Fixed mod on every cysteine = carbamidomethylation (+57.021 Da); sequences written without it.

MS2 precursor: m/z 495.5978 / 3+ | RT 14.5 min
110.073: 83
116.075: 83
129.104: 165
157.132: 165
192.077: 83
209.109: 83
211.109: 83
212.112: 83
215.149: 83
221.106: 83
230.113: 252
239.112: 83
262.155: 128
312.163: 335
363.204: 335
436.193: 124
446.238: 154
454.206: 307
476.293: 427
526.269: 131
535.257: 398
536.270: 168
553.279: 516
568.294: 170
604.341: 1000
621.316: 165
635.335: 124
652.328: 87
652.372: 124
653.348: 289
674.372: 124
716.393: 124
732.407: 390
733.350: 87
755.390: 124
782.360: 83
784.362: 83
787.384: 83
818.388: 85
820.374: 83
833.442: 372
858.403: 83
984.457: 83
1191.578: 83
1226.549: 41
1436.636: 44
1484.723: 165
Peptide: AHSGTVVTQQITRS
Posterior probability: 0.99
PTMs: none | Formula: C61H105N21O22 | Calculated monoisotopic mass: 1483.7743 Da | Precursor error: -1.8 ppm | Backbone bonds with an ion: 9 of 13 | Order taken from the database: A1-H2, S3-T5, R13-S14
Annotated peaks: 262.155 y2, 363.204 y3, 476.293 y4, 604.341 y5, 732.407 y6, 833.442 y7, 209.109 b2, 454.206 b5, 553.279 b6, 652.328 b7, 436.193 b5-H2O, 535.257 b6-H2O, 230.113 TQ internal, 110.073 immonium H

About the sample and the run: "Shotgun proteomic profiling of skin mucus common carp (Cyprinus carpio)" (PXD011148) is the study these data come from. Taxonomy: Cyprinus carpio. Experimental condition: material: skin mucus; treatment: Ichthyophthirius multifiliis exposure by cohabitation; time: 9 days post-exposure; group: exposed 9 days. Proteins were proteolysed with trypsin. The instrument used was TripleTOF 5600.